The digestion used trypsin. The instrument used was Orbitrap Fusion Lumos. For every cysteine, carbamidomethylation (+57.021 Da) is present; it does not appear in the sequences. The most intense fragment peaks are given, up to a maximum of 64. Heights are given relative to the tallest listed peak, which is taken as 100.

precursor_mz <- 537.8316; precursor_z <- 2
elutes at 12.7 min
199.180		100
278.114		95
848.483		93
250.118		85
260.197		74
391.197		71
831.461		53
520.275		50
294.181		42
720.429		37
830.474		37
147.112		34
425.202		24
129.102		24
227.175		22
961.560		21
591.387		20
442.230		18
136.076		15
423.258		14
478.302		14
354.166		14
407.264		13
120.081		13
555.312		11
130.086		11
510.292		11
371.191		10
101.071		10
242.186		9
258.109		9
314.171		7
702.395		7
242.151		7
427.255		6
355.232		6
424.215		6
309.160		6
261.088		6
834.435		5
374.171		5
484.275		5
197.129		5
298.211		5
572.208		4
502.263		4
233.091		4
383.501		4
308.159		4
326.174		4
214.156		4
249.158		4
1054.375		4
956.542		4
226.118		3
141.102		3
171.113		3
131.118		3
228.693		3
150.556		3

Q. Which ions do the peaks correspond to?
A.
147.112: y1
294.181: y2
407.264: y3
478.302: y4
591.387: y5
720.429: y6
848.483: y7
961.560: y8
227.175: b2
355.232: b3
484.275: b4
129.102: y1-H2O
130.086: y1-NH3
830.474: y7-H2O
831.461: y7-NH3
199.180: a2
214.156: IQ-CO internal
242.151: IQ internal
258.109: QE internal
298.211: LAI internal
314.171: ELA internal
371.191: IQE internal
427.255: ELAI internal
442.230: QELA internal
101.071: Imm-Q
120.081: Imm-F

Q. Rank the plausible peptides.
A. {"IIQELAIFK": 0.99}

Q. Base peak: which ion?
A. For m/z 199.180, the assignment is a2: the first 2 residues (II), charge 1+, minus CO.

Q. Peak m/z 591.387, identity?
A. m/z 591.387 is labelled y5, which refers to the last 5 residues (LAIFK), charge 1+.

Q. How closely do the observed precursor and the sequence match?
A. Calculation gives m/z 537.8315, hence an error of +0.2 ppm.

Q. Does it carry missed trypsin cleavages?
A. Missed cleavages: none.